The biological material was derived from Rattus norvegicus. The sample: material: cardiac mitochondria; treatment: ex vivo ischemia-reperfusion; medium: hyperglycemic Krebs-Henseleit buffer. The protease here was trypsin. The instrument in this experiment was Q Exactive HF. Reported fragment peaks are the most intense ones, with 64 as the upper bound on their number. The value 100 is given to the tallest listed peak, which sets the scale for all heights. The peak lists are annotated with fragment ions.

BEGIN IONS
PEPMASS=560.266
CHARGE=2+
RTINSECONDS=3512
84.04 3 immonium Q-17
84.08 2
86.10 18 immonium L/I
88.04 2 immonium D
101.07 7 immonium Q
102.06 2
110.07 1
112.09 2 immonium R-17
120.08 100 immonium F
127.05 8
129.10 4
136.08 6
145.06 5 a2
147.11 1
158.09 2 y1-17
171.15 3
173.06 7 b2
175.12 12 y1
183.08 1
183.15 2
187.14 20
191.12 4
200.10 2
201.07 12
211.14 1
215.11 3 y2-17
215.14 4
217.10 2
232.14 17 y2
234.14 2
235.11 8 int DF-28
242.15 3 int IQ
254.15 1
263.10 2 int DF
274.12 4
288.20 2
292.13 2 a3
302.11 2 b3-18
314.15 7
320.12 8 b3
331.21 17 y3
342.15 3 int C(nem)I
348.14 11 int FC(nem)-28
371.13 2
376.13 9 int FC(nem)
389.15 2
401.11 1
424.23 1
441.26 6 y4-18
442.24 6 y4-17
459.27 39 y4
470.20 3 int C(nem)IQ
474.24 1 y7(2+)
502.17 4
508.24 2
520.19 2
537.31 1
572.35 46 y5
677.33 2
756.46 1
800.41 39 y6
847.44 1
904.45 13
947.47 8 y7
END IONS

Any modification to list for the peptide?
Yes, N-ethylmaleimide on C4.

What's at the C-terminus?
R, arginine.

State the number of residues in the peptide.
9 amino acid residues.

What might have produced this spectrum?
1. GDFC(nem)IQVGR (prob. 99%)

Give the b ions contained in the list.
b2 and b3.

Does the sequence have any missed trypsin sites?
Zero missed sites.

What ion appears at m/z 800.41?
m/z 800.41 = y6; the last 6 residues (CIQVGR), charge 1+.